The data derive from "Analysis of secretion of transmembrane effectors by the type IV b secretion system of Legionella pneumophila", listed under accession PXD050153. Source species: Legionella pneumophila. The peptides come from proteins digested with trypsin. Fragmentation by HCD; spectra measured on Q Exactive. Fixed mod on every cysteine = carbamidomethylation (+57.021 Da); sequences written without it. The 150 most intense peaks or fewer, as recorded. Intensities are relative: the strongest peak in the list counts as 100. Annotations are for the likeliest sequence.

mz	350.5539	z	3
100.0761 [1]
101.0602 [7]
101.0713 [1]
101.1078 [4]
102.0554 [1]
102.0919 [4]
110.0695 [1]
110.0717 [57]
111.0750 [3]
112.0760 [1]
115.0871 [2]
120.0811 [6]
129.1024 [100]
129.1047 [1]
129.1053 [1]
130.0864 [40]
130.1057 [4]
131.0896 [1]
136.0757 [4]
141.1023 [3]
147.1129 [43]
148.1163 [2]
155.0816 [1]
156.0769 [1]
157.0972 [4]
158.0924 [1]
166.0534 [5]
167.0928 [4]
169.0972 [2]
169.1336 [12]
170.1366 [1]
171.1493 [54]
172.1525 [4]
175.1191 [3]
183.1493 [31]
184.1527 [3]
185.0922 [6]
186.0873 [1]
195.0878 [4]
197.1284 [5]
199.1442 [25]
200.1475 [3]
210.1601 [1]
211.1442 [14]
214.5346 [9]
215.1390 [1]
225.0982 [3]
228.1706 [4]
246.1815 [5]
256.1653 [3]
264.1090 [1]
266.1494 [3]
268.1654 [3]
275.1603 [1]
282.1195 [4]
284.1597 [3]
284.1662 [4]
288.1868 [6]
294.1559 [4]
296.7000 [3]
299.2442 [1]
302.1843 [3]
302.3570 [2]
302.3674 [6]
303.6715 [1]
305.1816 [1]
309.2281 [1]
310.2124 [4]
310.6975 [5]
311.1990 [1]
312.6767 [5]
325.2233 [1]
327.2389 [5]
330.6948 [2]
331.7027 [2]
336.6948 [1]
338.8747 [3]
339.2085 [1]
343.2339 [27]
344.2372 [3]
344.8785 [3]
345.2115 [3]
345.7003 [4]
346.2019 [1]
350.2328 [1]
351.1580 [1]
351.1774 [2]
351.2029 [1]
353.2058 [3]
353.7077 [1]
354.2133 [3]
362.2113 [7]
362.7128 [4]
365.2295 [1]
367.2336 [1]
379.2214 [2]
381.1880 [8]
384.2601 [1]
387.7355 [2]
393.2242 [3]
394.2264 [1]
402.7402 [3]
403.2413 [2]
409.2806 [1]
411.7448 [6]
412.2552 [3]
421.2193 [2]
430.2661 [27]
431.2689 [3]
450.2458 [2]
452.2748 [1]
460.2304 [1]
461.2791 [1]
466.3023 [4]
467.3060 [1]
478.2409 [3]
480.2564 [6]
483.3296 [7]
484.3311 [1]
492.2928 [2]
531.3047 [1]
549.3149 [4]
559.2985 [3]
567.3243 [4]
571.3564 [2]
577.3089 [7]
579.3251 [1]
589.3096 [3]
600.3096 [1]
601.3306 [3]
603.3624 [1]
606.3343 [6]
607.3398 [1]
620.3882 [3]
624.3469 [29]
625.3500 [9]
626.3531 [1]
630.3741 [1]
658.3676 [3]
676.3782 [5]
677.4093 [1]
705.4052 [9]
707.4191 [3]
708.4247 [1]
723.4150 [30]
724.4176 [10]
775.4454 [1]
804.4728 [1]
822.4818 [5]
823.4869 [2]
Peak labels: 147.1129 y1, 246.1815 y2, 343.2339 y3, 430.2661 y4, 567.3243 y5, 284.1662 y5^2, 624.3469 y6, 312.6767 y6^2, 723.4150 y7, 362.2113 y7^2, 822.4818 y8, 411.7448 y8^2, 461.2791 y9^2, 228.1706 b2, 327.2389 b3, 483.3296 b5, 620.3882 b6, 310.6975 b6^2, 707.4191 b7, 804.4728 b8, 402.7402 b8^2, 452.2748 b9^2, 129.1024 y1-H2O, 130.0864 y1-NH3, 325.2233 y3-H2O, 412.2552 y4-H2O, 549.3149 y5-H2O, 275.1603 y5-H2O^2, 606.3343 y6-H2O, 303.6715 y6-H2O^2, 705.4052 y7-H2O, 353.2058 y7-H2O^2, 210.1601 b2-H2O, 211.1442 b2-NH3, 309.2281 b3-H2O, 310.2124 b3-NH3, 409.2806 b4-NH3, 466.3023 b5-NH3, 603.3624 b6-NH3, 302.1843 b6-NH3^2, 345.2115 b7-H2O^2, 345.7003 b7-NH3^2, 101.1078 a1, 299.2442 a3, 344.8785 prec-NH3^3, 157.0972 internal-VG, 167.0928 internal-GH-CO, 169.1336 internal-PV-CO, 171.1493 internal-VV-CO, 185.0922 internal-SP, 195.0878 internal-GH, 197.1284 internal-PV, 199.1442 internal-VV, 225.0982 internal-HS, 256.1653 internal-VVG, 264.1090 internal-GHS-H2O, 266.1494 internal-SPV-H2O, 282.1195 internal-GHS, 284.1597 internal-SPV, 294.1559 internal-VGH, 381.1880 internal-VGHS, 393.2242 internal-VVGH, 421.2193 internal-HSPV, 110.0717 immonium H, 111.0750 immonium H 13C, 131.0896 y1-NH3 13C, 148.1163 y1 13C, 170.1366 internal-PV-CO 13C, 172.1525 internal-VV-CO 13C, 200.1475 internal-VV 13C, 311.1990 b6^2 13C, 344.2372 y3 13C, 346.2019 b7-NH3^2 13C, 353.7077 y7-H2O^2 13C, 362.7128 y7^2 13C, 394.2264 internal-VVGH 13C, 403.2413 b8^2 13C, 431.2689 y4 13C, 467.3060 b5-NH3 13C, 484.3311 b5 13C, 607.3398 y6-H2O 13C, 625.3500 y6 13C, 626.3531 y6 13C2, 708.4247 b7 13C, 724.4176 y7 13C, 823.4869 y8 13C
Ranking:
  KVVVGHSPVK: very strong
Modifications: none; Chemical formula: C48H84N14O12; Theoretical neutral mass: 1048.6393 Da; Mass error: +0.5 ppm; Matched intensity: 79%; Backbone bonds with an ion: 9 of 9; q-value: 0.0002; Observed mass: 1048.640 Da; Specificity: one end was not made by the enzyme